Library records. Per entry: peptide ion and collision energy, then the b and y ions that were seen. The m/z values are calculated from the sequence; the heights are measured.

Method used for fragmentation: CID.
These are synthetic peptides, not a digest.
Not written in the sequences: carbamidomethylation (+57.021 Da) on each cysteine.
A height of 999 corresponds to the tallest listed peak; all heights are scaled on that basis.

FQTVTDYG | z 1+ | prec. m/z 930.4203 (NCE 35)
276.1343	34	b2
377.1819	45	b3
455.1772	45	y4
476.2504	91	b4
554.2457	91	y5
577.2980	79	b5
655.2933	250	y6
692.3250	500	b6
855.3883	999	b7

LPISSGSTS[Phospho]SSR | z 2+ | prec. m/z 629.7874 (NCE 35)
211.1441	210	b2
262.1510	40	y2
324.2282	160	b3
349.1830	80	y3
381.1449	10	y7++
411.2602	150	b4
424.6609	10	y8++
468.1769	30	y9++
498.2922	100	b5
516.1814	130	y4
524.7190	759	y10++
555.3137	70	b6
573.2454	999	y11++
617.2291	10	y5
704.2610	70	y6
743.3934	30	b8
761.2825	150	y7
848.3146	240	y8
910.3918	20	b9
935.3466	539	y9
1048.4307	190	y10
1084.4558	90	b11
1145.4834	30	y11

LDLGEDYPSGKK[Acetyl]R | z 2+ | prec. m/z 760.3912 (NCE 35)
342.2024	10	b3
345.2245	40	y2
357.7165	20	y6++
399.2238	10	b4
439.2481	60	y7++
473.3195	20	y3
496.7616	30	y8++
528.2664	20	b5
530.3409	60	y4
561.2829	30	y9++
589.7936	140	y10++
617.3729	50	y5
643.2933	130	b6
646.3357	999	y11++
703.8492	90	y12++
714.4257	649	y6
806.3567	80	b7
877.4890	460	y7
992.5160	180	y8
1121.5586	40	y9
1175.5579	10	b11
1178.5801	70	y10
1291.6641	10	y11
1345.6635	30	b12

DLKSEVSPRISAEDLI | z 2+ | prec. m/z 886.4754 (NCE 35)
357.2133	40	b3
444.2453	120	b4
573.2878	110	b5
606.8328	20	b11++
642.3513	50	b12++
647.3246	10	y6
672.3563	290	b6
706.8726	430	b13++
708.3724	30	y13++
759.3883	170	b7
760.4087	50	y7
764.3861	999	b14++
772.4199	430	y14++
820.9282	929	b15++
828.9620	969	y15++
856.4411	140	b8
916.5098	40	y8
1012.5422	70	b9
1013.5626	579	y9
1100.5946	909	y10
1125.6262	110	b10
1199.6631	410	y11
1212.6583	60	b11
1283.6954	60	b12
1328.7056	230	y12
1412.7380	70	b13
1415.7377	589	y13
1527.7649	30	b14
1543.8326	20	y14

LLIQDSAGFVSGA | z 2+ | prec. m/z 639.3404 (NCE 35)
227.1754	60	b2
234.1084	270	y3
333.1768	470	y4
340.2595	100	b3
468.3181	210	b4
480.2453	150	y5
537.2667	390	y6
583.3450	180	b5
608.3038	410	y7
670.3770	180	b6
695.3359	170	y8
741.4141	290	b7
798.4356	150	b8
810.3629	290	y9
938.4214	210	y10
945.5040	999	b9
1044.5724	989	b10
1051.5055	30	y11
1131.6045	220	b11
1164.5895	20	y12
1188.6259	20	b12

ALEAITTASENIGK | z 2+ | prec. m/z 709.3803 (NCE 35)
204.1343	50	y2
314.1711	50	b3
317.2183	60	y3
385.2082	230	b4
431.2613	170	y4
498.2922	370	b5
560.3038	240	y5
599.3399	240	b6
617.3197	80	y12++
647.3359	749	y6
700.3876	549	b7
718.3730	410	y7
771.4247	290	b8
819.4207	440	y8
858.4567	120	b9
920.4683	999	y9
987.4993	60	b10
1033.5524	180	y10
1101.5422	80	b11
1104.5895	120	y11
1214.6263	480	b12
1233.6321	40	y12
1271.6478	60	b13

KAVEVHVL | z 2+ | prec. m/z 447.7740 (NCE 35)
200.1394	30	b2
231.1703	160	y2
299.2078	20	b3
332.6925	959	b6++
368.2292	220	y3
382.2267	999	b7++
428.2504	60	b4
467.2976	90	y4
527.3188	100	b5
596.3402	60	y5
664.3777	569	b6
695.4086	150	y6
763.4461	30	b7
766.4457	300	y7

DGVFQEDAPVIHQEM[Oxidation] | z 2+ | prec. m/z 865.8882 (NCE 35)
272.1241	80	b3
419.1925	100	b4
423.1544	40	y3
435.2129	10	y7++
470.7315	20	y8++
528.2449	10	y9++
547.2511	120	b5
560.2133	759	y4
592.7662	20	y10++
654.8146	20	b12++
656.7955	120	y11++
673.2974	390	y5
676.2937	220	b6
718.8439	50	b13++
730.3297	999	y12++
772.3658	70	y6
779.8640	100	y13++
783.3652	280	b14++
791.3206	280	b7
808.3747	120	y14++
869.4186	130	y7
940.4557	569	y8
959.4105	30	b9
1055.4827	579	y9
1058.4789	170	b10
1171.5630	420	b11
1184.5253	649	y10
1308.6219	50	b12
1312.5837	190	y11
1436.6804	40	b13
1459.6522	70	y12
1565.7230	60	b14

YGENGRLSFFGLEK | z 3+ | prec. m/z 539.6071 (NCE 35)
221.0921	90	b2
339.1537	20	b6++
350.1347	50	b3
370.7025	20	y6++
395.6957	20	b7++
439.2118	20	b8++
446.2609	60	y4
464.1776	50	b4
512.7460	20	b9++
521.1990	30	b5
548.8111	10	y9++
577.3218	160	y10++
586.2802	10	b10++
593.3293	70	y5
634.3433	380	y11++
698.8646	619	y12++
727.3754	999	y13++
735.8542	30	b13++
740.3978	70	y6
827.4298	40	y7

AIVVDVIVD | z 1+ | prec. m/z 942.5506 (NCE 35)
383.2653	20	b4
498.2922	110	b5
560.2926	10	y5
597.3607	390	b6
659.3610	30	y6
710.4447	999	b7
809.5131	959	b8

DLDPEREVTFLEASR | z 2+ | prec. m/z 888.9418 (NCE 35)
333.1881	10	y3
604.3251	60	y10++
717.3728	999	y12++
823.4308	20	y7
831.4283	190	y14++
922.4993	20	y8
1051.5419	20	y9
1444.6954	20	b12